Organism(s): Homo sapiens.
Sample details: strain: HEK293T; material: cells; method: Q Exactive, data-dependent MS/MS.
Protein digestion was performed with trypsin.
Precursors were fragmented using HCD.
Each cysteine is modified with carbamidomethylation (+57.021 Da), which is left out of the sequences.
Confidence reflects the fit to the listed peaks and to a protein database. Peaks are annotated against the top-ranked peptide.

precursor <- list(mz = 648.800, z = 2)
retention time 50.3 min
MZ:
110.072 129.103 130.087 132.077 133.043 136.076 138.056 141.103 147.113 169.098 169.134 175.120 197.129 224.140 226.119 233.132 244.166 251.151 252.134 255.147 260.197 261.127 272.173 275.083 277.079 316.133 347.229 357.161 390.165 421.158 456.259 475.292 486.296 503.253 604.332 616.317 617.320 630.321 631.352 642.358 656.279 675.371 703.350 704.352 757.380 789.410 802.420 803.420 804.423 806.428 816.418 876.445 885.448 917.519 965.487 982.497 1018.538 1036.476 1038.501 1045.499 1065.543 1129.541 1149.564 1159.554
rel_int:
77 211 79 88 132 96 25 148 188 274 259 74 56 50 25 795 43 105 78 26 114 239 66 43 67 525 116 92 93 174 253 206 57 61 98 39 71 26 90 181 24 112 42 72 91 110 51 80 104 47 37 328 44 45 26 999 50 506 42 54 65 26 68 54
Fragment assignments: 147.113 -> y1 | 260.197 -> y2 | 347.229 -> y3 | 475.292 -> y5 | 604.332 -> y6 | 675.371 -> y7 | 789.410 -> y8 | 876.445 -> y9 | 1036.476 -> y10 | 1149.564 -> y11 | 261.127 -> b2 | 421.158 -> b3 | 129.103 -> y1-H2O | 130.087 -> y1-NH3 | 197.129 -> b2-CH4SO | 357.161 -> b3-CH4SO | 233.132 -> a2 | 133.043 -> imm. C(cam)
Suggested sequence: M(+15.99)LCSNAEGASLK
Certainty: confident, 99%
Competing matches: -
Monoisotopic mass: 1295.5850 Da | Bond coverage: 10 of 11 | Protein match: BTB/POZ domain-containing protein KCTD9 (KCTD9, Q7L273) | Location: 280-291 | Taxon: Homo sapiens | Neutral mass: 1295.585 Da | Order not shown by the fragments: G8-A9
Apparently also in the isolation window: PAM(+15.99)PQDSVPSPR, 2+, precursor 649.31. Ions: 169.098 -> b2 | 175.120 -> y1 | 272.173 -> y2 | 316.133 -> b3 | 456.259 -> y4 | 642.358 -> y6 | 885.448 -> y8 | 982.497 -> y9 | 1129.541 -> y10